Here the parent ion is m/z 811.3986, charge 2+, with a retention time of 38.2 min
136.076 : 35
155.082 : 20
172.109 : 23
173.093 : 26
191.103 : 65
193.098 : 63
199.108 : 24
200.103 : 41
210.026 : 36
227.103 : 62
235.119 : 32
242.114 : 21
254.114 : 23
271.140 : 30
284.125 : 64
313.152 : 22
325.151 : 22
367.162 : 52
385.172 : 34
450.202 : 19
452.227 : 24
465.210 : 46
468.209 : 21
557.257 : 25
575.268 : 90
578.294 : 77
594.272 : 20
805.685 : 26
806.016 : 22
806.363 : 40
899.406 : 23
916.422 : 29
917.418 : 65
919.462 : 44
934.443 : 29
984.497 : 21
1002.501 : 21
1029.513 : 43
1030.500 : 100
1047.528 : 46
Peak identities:
m/z 191.103: y2 +TA
m/z 575.268: y6
m/z 200.103: b2 +QA
m/z 271.140: b3 +A
m/z 934.443: b9
m/z 1047.528: b10 +I
m/z 173.093: y2-H2O
m/z 557.257: y6-H2O
m/z 254.114: b3-NH3
m/z 325.151: b4-NH3
m/z 452.227: b5-H2O
m/z 916.422: b9-H2O
m/z 917.418: b9-NH3
m/z 1029.513: b10-H2O
m/z 1030.500: b10-NH3
m/z 172.109: a2
m/z 199.108: internal PE-CO
m/z 227.103: internal PE
m/z 235.119: internal PH
m/z 284.125: internal PEG
m/z 385.172: internal PEGT
m/z 465.210: internal PHTE
m/z 578.294: internal PHTEI
Proposed peptide: QAAAQPHTEIPEGTTA
Confidence in the match: 0.90
Could also be: none found
PTMs: none | Molecular formula: C68H108N20O26 | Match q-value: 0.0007 | Specificity: one end was not made by the enzyme | Order not shown by the fragments: Q1-A2, A4-E9, P11-T14, T15-A16

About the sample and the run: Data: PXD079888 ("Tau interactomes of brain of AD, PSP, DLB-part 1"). The sample derives from Homo sapiens. For digestion, trypsin was used. Data were collected with HCD fragmentation on Q Exactive.